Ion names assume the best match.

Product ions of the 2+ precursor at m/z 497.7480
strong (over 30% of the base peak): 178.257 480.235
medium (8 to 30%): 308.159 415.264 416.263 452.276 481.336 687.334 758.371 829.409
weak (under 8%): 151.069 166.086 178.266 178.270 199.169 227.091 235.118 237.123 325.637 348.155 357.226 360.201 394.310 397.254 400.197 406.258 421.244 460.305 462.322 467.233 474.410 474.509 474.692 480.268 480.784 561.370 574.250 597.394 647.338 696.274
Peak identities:
- 166.086: y1
- 237.123: y2
- 308.159: y3
- 348.155: b3
- 421.244: y4
- 574.250: b5
- 647.338: y6
- 687.334: b6
- 758.371: b7
- 829.409: b8
Shortlist: {"AEFPELAAF": "99%"}
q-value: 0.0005
Species: Homo sapiens
Precursor neutral mass: 993.481 Da
Stretches of unproven order: A1-F3, P4-E5

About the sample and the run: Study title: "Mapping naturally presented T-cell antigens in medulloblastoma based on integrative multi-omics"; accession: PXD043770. Source species: Homo sapiens. The sample: material: brain tumor tissue; clinical group: medulloblastoma; extract: HLA class I immunoprecipitation (W6/32). The peptides were measured without protease digestion. For these measurements the instrument was Orbitrap Fusion Lumos and fragmentation was done by CID.